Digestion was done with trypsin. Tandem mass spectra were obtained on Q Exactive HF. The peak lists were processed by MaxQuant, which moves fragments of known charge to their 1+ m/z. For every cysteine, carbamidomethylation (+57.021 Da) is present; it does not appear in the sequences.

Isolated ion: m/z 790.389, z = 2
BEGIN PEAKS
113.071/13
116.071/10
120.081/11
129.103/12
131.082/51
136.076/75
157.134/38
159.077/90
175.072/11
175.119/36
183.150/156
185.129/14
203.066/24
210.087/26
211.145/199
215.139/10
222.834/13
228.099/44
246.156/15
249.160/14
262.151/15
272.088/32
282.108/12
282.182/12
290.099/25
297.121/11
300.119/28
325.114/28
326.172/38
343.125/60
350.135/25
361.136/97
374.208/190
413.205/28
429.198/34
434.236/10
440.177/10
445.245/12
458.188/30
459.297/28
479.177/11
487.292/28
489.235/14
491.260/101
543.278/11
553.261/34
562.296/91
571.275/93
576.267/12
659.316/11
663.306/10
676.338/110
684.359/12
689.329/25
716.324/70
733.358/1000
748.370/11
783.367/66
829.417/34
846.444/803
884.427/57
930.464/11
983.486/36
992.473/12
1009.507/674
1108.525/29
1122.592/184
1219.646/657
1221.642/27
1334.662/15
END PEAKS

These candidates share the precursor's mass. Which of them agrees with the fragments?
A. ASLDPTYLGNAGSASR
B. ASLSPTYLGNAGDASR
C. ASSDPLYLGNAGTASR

Choice C (ASSDPLYLGNAGTASR).

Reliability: high, 99%
Marked peaks:
131.08	a2
136.08	immonium Y
159.08	b2
175.07	internal SS
175.12	y1
183.15	internal PL-CO
203.07	internal SD
211.15	internal PL
228.10	b3-H2O
262.15	y2
272.09	internal SSD-H2O
282.11	internal SDP-H2O
290.10	internal SSD
300.12	internal SDP
326.17	internal DPL
343.13	b4-H2O
361.14	b4
374.21	internal PLY
413.21	internal SDPL
434.24	y4
440.18	b5-H2O
458.19	b5
487.29	internal PLYL
489.24	internal DPLY
491.26	y5
543.28	a6
553.26	b6-H2O
562.30	y6
571.28	b6
659.32	y7-NH3
676.34	y7
716.32	b7-H2O
733.36	y8
829.42	b8-H2O
846.44	y9
992.47	y10-NH3
1009.51	y10
1122.59	y11
1219.65	y12
1334.66	y13